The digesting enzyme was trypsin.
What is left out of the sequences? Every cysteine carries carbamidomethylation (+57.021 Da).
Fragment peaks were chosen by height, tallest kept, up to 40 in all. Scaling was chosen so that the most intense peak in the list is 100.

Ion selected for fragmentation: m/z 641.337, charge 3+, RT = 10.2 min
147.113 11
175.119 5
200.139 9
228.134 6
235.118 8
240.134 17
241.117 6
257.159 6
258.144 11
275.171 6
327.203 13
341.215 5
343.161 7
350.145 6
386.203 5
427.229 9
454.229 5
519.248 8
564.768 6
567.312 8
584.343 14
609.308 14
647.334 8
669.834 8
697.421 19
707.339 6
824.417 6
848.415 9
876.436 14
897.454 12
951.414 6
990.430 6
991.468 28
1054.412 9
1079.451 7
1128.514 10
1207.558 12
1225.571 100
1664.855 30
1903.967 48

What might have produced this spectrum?
KEVNILPHDTQKDEQK (99%)

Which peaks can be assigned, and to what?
[(1225.57, "y10"), (1664.86, "y14"), (991.47, "y8"), (697.42, "b6"), (240.13, "b2-H2O"), (584.34, "b5"), (876.44, "y7"), (327.20, "int. VNI"), (1207.56, "y10-H2O"), (897.45, "y15^2"), (147.11, "y1"), (258.14, "b2"), (1128.51, "y9"), (200.14, "int. NI-CO"), (669.83, "y11^2"), (567.31, "b5-NH3"), (647.33, "y5"), (235.12, "int. PH"), (343.16, "int. EVN"), (241.12, "b2-NH3"), (228.13, "int. NI"), (824.42, "b14^2"), (350.15, "int. PHD"), (275.17, "y2"), (257.16, "y2-H2O"), (564.77, "y9^2"), (454.23, "b4-NH3"), (341.22, "int. NIL"), (386.20, "y3-H2O")]

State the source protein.
Conidiation-specific protein 6 (SMACR_05208, A0A8S8ZSI3), residues 10 to 25.

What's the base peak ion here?
m/z 1225.571 is identified as y10, representing the last 10 residues (PHDTQKDEQK), charge 1+.

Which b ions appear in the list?
b2, b5, b6 and b14.